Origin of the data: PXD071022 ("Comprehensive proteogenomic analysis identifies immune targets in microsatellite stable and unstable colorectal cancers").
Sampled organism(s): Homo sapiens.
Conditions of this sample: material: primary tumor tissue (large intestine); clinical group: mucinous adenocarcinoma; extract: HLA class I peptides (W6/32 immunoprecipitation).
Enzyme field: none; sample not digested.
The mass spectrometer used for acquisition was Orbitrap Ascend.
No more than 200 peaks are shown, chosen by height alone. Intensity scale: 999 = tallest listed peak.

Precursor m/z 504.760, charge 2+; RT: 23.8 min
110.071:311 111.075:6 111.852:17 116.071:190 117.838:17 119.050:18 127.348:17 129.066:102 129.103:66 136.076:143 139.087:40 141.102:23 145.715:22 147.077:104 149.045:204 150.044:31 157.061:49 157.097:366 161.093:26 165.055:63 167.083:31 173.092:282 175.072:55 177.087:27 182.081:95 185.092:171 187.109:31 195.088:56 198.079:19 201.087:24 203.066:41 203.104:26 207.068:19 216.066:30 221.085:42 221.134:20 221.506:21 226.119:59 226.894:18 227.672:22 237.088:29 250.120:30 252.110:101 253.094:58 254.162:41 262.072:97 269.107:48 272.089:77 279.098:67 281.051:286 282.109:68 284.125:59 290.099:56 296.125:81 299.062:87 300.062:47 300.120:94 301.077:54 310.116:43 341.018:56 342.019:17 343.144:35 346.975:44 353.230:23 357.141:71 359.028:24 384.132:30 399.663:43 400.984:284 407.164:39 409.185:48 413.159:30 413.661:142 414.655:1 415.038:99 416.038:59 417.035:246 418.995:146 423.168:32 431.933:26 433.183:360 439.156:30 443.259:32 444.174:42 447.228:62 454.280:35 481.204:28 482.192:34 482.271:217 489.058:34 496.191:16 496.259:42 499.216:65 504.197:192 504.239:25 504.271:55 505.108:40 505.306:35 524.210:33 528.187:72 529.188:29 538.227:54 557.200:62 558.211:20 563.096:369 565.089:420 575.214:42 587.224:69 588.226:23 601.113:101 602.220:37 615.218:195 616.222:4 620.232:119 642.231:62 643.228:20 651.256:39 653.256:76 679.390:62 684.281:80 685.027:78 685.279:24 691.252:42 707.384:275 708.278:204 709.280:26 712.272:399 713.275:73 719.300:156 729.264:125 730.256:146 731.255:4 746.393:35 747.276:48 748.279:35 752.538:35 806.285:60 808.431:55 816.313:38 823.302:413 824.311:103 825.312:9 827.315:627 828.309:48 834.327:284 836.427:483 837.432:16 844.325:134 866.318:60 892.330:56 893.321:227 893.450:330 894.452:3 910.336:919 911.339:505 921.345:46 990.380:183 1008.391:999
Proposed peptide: RPVEPQEGP
Conf.: good
Close rivals: none found
Modified residues: none | Chemical formula: C43H69N13O15 | Explained intensity: 13% | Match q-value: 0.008 | Protein: Misshapen-like kinase 1 (MINK1, Q8N4C8) | Measured neutral mass: 1007.505 Da | Stretches of unproven order: R1-P2, P5-Q6
Fragment matches: y1 (116.071) | y2 (173.092) | b2 (254.162) | y3-18 (284.125) | b3 (353.230) | b8^2+ (447.228) | a4 (454.280) | b4 (482.271) | a6 (679.390) | b6 (707.384) | a7 (808.431) | b7 (836.427) | b7 iso1 (837.432) | b8 (893.450) | b8 iso1 (894.452)
Another precursor seems to contribute: SSDVGHDEY/2 at m/z 504.70, with b2 (175.072) | y1 (182.081) | b3 (290.099) | y5 (620.232) | y6 (719.300) | b8 (827.315) | y7 (834.327)